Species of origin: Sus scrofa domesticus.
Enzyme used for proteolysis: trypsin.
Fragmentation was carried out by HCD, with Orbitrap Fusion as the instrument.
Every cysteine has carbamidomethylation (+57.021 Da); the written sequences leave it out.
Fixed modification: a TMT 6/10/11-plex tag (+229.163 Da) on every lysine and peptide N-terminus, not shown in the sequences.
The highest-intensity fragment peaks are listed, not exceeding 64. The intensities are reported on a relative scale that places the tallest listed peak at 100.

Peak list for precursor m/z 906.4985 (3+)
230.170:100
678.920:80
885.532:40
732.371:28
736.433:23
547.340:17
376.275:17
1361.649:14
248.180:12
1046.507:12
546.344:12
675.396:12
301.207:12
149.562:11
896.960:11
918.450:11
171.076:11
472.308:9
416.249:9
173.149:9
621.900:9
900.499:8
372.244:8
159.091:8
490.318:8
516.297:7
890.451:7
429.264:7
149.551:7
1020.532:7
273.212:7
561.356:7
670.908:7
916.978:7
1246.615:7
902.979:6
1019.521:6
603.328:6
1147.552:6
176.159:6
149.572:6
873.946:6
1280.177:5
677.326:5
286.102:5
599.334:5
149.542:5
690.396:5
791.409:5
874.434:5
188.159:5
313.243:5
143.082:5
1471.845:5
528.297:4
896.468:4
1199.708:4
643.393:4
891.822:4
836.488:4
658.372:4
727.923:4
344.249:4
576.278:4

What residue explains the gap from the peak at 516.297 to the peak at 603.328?
Measured gap 87.031 versus residue mass 87.032: a match to serine (S).

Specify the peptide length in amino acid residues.
Its length is 19 residues.

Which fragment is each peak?
y1 +K: 376.275
y2 +N: 490.318
y3 +G: 547.340
y4 +Q: 675.396
y6 +PI: 885.532
y7++ +K: 621.900
y8++ +N: 678.920
y9++ +N[+0.9840]: 736.433
y11++ +TV: 836.488
b1 +A: 301.207
b2 +A: 372.244
b3 +G: 429.264
b4 +S: 516.297
b5 +S: 603.328
b6 +E: 732.371
b7 +W: 918.450
b8 +Q: 1046.507
b9 +T: 1147.552
b10 +V: 1246.615
b11 +N[+0.9840]: 1361.649
b13++ +NK: 916.978
y2-H2O: 472.308
y4-NH3: 658.372
y9-NH3++: 727.923
a1: 273.212
a2: 344.249
a7: 890.451
p-H2O+++: 900.499
imm W: 159.091
cleaved tag: 230.170

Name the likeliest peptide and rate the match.
AAGSSEWQTVN[+0.9840]NKPIQGNK
Estimated confidence: 95%

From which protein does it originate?
Myomesin-3 (MYOM3, A0A4X1VZ22), residues 799 to 817 (not unique: other genes encoding it, 1).

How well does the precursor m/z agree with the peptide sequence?
m/z (calc) = 906.4990; error = -0.6 ppm.

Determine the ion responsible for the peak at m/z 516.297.
m/z 516.297 represents b4, namely the first 4 residues (AAGS), charge 1+.